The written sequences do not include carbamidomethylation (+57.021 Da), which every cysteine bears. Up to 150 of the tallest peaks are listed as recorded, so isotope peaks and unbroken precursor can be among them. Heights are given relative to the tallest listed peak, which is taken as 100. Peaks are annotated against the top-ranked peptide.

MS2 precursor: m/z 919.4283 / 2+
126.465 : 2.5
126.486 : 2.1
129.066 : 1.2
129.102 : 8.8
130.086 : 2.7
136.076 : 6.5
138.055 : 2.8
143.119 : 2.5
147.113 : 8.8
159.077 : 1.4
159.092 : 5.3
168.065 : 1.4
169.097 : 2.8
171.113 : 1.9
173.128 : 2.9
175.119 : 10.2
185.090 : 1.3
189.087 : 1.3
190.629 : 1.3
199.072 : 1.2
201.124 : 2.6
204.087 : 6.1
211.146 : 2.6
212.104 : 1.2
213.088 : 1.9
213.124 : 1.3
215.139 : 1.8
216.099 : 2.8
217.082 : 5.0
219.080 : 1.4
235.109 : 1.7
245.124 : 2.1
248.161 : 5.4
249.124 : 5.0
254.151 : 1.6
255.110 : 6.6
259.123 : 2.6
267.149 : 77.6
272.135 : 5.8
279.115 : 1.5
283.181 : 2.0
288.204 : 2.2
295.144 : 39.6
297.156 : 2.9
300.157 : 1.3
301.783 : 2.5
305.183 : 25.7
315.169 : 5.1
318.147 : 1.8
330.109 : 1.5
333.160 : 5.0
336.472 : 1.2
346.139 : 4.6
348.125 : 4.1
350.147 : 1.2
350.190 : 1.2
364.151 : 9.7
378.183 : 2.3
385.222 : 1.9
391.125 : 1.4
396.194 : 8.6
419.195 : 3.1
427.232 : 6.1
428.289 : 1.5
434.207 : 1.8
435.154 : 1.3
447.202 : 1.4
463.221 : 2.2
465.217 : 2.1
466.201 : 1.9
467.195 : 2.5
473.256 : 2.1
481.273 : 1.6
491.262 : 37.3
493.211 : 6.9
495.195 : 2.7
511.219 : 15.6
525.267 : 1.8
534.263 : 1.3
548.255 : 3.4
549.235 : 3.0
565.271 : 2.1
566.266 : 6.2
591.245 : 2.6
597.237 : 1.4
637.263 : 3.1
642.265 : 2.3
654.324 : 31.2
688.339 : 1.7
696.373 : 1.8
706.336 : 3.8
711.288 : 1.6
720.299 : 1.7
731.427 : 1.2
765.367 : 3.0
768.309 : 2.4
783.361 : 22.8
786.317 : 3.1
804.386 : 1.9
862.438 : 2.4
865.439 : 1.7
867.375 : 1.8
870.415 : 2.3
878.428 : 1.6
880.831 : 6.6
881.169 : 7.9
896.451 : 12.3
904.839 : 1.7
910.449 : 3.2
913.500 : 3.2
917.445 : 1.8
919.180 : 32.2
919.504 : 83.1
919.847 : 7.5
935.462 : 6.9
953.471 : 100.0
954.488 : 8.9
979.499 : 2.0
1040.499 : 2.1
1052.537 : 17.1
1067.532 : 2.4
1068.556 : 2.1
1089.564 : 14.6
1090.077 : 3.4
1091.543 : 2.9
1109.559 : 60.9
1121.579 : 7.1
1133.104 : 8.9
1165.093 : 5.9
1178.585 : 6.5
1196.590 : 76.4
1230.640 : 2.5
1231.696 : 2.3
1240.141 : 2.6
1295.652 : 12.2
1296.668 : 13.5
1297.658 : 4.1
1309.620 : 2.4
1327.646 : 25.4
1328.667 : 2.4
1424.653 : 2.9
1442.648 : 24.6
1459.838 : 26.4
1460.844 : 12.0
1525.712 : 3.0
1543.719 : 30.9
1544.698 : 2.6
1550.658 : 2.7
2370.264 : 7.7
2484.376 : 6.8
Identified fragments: {"129.102": "y_1-H2O", "130.086": "y_1-NH3", "136.076": "imm Y", "143.119": "int(GL-CO)", "147.113": "y_1", "159.077": "int(GT)", "159.092": "imm W", "171.113": "int(GL)", "189.087": "int(TD-CO)", "199.072": "int(TD-H2O)", "217.082": "int(TD)", "219.080": "int(MS)", "248.161": "y_2", "249.124": "int(FT)", "267.149": "a_2", "295.144": "b_2", "300.157": "int(GLE)", "305.183": "y_3", "330.109": "int(TDM-H2O)", "346.139": "int(FTD-H2O)", "348.125": "int(TDM)", "350.147": "int(YW)", "364.151": "int(FTD)", "378.183": "b_3-H2O", "396.194": "b_3", "435.154": "int(TDMS)", "463.221": "int(GLEY)", "473.256": "y_4-H2O", "491.262": "y_4", "493.211": "b_4-H2O", "495.195": "int(FTDM)", "511.219": "b_4", "642.265": "b_5", "654.324": "y_5", "711.288": "b_6-H2O", "765.367": "y_6-H2O", "768.309": "b_7-H2O", "783.361": "y_6", "786.317": "b_7", "867.375": "b_8-H2O", "878.428": "y_7-H2O", "896.451": "y_7", "935.462": "y_8-H2O", "953.471": "y_8", "1052.537": "y_9", "1091.543": "y_10-H2O", "1109.559": "y_10", "1178.585": "y_11-H2O", "1196.590": "y_11", "1309.620": "y_12-H2O", "1327.646": "y_12", "1424.653": "y_13-H2O", "1442.648": "y_13", "1525.712": "y_14-H2O", "1543.719": "y_14"}
Top candidate: FFTDMSGVGLEYWGTK
How sure: 99%
Modifications: none
Elemental formula: C86H120N18O25S
Calculated monoisotopic mass: 1836.8393 Da
Share of listed intensity explained: 61%
Measured neutral mass: 1836.842 Da
Stretches of unproven order: none

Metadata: The sample derives from Sordaria macrospora. The sample: strain: R19027 (wild type); genotype: wild type; genome: PRJNA391581; material: mycelium; time: 7 days; medium: BMM liquid medium; method: trypsin digestion, pH 8. Proteins were digested with trypsin.